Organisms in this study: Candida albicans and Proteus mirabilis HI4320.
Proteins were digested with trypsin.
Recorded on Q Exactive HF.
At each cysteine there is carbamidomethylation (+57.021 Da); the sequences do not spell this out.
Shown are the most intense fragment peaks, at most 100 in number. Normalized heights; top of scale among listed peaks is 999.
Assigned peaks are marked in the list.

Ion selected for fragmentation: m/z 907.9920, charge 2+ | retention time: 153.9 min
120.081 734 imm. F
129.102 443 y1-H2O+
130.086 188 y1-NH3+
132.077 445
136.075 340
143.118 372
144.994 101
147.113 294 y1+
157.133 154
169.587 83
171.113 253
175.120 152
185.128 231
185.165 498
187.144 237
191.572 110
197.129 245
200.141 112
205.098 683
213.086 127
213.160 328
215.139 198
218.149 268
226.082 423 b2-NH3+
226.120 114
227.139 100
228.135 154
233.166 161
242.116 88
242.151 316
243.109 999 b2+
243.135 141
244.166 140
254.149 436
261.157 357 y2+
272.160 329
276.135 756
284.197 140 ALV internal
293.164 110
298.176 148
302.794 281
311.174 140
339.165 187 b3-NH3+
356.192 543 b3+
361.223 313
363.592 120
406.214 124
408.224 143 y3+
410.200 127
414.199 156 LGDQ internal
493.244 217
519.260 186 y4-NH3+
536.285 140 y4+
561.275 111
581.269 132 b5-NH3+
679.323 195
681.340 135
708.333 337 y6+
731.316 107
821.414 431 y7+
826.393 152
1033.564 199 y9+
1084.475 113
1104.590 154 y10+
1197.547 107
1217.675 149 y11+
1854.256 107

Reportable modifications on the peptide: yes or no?
The answer is no.

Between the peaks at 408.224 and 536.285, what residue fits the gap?
Observed difference: 128.061. Matching residue: glutamine (Q). Residue mass: 128.059.

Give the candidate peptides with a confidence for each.
#1 NQLNQLALVLGDQFNK (99%)

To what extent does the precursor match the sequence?
Calc. m/z 907.9916, error +0.4 ppm.

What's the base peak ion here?
The annotation at m/z 243.109 is b2+, which stands for the first 2 residues (NQ), charge 1+.